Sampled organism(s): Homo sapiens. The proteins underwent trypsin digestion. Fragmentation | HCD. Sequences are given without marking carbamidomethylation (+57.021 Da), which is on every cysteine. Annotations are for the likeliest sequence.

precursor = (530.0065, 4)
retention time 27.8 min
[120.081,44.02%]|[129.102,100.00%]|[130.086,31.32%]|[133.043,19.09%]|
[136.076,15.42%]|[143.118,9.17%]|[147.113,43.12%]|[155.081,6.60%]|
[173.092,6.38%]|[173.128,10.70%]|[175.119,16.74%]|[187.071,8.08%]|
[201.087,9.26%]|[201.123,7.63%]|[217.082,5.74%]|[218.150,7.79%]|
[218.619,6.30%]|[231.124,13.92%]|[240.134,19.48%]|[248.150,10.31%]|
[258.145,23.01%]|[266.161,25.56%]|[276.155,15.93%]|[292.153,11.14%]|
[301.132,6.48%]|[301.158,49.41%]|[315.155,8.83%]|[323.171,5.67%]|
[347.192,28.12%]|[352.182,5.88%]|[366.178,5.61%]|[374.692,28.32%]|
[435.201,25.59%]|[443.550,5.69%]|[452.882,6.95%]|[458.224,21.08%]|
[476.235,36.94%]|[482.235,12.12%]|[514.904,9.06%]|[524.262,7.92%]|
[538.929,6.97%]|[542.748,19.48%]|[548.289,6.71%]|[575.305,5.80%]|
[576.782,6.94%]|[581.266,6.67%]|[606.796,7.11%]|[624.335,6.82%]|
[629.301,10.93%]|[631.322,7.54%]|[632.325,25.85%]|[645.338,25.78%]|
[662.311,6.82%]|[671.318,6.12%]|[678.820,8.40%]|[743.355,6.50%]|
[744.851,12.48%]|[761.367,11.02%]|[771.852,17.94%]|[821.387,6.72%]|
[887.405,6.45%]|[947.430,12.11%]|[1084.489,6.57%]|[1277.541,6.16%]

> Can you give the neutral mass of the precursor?
The neutral mass is 2115.997 Da, from (m/z − 1.00728) × 4.

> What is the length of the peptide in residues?
Its length is 18 residues.

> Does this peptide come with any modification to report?
None to report.

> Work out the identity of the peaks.
immonium F (120.081); y1-H2O (129.102); y1-NH3 (130.086); y1 (147.113); internal EA-CO (173.092); internal GE (187.071); internal EA (201.087); internal SE (217.082); b2-H2O (248.150); y2-H2O (258.145); b2 (266.161); y2 (276.155); b5(2+) (315.155); y3 (347.192); b11(3+) (452.882); y4-H2O (458.224); y4 (476.235); b4 (482.235); b13(3+) (514.904); y10(2+) (542.748); y5 (575.305); b9-H2O(2+) (576.782); y11(2+) (606.796); b5 (629.301); y6 (632.325); y12-H2O(2+) (662.311); y12(2+) (671.318); b11(2+) (678.820); y13(2+) (744.851); y7 (761.367); b13(2+) (771.852); b14(2+) (821.387); b7-H2O (887.405); y9 (947.430); y10 (1084.489)

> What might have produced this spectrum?
1. HKSEFFEKHGEEGVEAEK (prob. 0.99)